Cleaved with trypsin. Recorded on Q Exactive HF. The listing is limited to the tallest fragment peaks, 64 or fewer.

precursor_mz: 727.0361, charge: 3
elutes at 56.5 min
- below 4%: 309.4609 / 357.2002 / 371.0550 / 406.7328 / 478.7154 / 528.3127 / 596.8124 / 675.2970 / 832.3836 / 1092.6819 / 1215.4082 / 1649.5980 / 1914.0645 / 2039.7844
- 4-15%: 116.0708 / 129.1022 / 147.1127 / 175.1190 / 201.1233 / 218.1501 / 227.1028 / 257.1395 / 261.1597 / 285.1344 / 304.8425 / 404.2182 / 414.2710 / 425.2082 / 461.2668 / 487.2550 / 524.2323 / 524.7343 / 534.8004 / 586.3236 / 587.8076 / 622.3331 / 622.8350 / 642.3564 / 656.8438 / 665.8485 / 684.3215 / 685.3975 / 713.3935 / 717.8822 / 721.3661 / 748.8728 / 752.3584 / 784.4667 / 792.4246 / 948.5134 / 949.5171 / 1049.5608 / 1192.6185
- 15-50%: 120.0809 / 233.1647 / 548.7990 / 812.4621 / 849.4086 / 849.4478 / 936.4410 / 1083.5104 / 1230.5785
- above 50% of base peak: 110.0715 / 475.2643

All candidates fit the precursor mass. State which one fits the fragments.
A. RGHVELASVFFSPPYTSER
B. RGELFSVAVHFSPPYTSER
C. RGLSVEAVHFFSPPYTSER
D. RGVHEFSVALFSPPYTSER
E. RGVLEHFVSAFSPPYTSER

C; RGLSVEAVHFFSPPYTSER.

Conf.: 99%
Fragment assignments:
110.0715	imm. H
120.0809	imm. F
175.1190	y1
201.1233	internal LS
257.1395	internal HF-CO
285.1344	internal HF
357.2002	b7++
406.7328	b8++
425.2082	y7++
475.2643	b9++
548.7990	b10++
622.3331	b11++
622.8350	b11++ isotope
642.3564	b6
656.8438	b12-H2O++
665.8485	b12++
675.2970	internal PPYTSE
684.3215	y11++
685.3975	a7
713.3935	b7
721.3661	parent-NH3+++
752.3584	y6
784.4667	a8
812.4621	b8
832.3836	y7-NH3
849.4086	y7
936.4410	y8
949.5171	b9
1083.5104	y9
1230.5785	y10